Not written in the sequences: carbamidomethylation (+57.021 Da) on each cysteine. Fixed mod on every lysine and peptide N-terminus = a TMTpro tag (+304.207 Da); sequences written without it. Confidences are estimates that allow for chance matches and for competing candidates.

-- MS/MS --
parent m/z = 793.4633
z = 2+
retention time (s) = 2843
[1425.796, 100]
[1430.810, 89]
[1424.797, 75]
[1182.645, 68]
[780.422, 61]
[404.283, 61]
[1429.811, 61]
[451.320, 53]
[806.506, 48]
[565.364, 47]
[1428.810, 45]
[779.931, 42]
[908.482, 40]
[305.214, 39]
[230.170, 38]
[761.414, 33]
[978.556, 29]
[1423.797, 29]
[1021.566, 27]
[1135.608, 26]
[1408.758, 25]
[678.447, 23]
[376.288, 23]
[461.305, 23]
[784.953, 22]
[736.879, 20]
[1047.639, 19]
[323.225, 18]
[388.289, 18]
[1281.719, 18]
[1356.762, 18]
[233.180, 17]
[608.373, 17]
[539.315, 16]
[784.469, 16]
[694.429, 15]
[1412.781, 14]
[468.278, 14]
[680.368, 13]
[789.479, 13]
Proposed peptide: VGFGDQINK (confidence 99%)
Mass error: -0.0 ppm
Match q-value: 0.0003
Measured neutral mass: 1584.912 Da
Cleavage: one end was not made by the enzyme
Residues whose order the peaks leave open: G4-D5
Peak annotations:
intact tag: 305.21
a1: 376.29
b1: 404.28
y1: 451.32
b2: 461.31
y2: 565.36
b3: 608.37
y3: 678.45
b5: 780.42
precursor-NH3 2+: 784.95
y4-NH3: 789.48
y4: 806.51
b6: 908.48
y6: 978.56
b7: 1021.57
b8: 1135.61
y8: 1182.65

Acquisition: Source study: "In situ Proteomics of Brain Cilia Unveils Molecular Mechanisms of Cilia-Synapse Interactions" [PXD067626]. The sample derives from Mus musculus. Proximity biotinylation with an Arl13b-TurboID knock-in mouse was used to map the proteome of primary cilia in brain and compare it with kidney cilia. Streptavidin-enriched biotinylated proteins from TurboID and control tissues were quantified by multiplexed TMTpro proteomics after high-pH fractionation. The sample: extract: streptavidin-enriched biotinylated proteins; fraction: fraction 7. Protein digestion was performed with trypsin. Fragmentation by HCD.